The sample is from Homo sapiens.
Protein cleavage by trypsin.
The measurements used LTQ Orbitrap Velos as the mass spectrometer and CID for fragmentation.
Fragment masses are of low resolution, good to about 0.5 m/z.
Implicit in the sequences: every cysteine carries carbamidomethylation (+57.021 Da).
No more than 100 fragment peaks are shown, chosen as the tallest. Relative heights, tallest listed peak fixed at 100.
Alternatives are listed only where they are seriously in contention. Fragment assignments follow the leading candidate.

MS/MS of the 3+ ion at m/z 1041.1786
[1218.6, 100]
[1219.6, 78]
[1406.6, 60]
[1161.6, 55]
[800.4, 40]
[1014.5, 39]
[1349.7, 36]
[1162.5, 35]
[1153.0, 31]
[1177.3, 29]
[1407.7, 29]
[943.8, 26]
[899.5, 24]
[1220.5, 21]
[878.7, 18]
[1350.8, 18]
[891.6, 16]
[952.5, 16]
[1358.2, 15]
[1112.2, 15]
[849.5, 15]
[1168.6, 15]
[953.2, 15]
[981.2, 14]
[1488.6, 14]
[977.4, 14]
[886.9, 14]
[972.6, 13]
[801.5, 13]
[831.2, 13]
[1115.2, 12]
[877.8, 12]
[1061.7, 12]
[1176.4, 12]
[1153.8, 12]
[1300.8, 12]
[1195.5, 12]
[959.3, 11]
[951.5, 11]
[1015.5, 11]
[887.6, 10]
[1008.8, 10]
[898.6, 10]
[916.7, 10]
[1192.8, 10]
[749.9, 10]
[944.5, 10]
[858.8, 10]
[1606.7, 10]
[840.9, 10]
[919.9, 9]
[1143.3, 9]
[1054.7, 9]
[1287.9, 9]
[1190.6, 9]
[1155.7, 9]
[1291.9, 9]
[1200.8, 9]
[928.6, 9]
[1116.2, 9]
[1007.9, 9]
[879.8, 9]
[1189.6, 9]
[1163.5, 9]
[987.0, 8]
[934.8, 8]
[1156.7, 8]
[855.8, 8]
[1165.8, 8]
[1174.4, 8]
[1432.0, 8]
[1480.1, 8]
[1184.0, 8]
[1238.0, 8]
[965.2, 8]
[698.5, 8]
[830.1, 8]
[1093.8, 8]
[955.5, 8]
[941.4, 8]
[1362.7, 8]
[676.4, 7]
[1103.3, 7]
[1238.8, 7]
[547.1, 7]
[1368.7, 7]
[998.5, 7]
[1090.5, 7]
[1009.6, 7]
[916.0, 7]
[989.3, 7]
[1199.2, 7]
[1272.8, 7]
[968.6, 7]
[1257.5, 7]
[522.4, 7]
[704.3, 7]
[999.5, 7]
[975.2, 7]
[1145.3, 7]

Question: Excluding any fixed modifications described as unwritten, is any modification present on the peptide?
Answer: No, there is none to report.

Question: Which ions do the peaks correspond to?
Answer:
y10: 1218.6
y10 13C: 1219.6
y12: 1406.6
y9: 1161.6
y6: 800.4
y8: 1014.5
y11: 1349.7
y9 13C: 1162.5
b21-H2O++ or b21-NH3++: 1153.0
y12 13C: 1407.7
y7: 899.5
b17++: 952.5
b24++: 1358.2
b20++: 1112.2
b15-H2O++: 849.5
b10: 1168.6
b18++: 981.2
b26++: 1488.6
y17++: 977.4
y6 13C: 801.5
b23++: 1300.8
y8 13C: 1015.5
b15++: 858.8
y14: 1606.7
b19++: 1054.7
b25++: 1432.0
b6: 698.5
b12: 1368.7
y17-H2O++: 968.6
y4: 522.4

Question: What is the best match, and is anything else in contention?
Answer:
* NVKENIQDNISLFSLGMGFDVDYDFLK (high)

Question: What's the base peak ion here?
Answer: At m/z 1218.6: y10, corresponding to the last 10 residues (GFDVDYDFLK), charge 1+.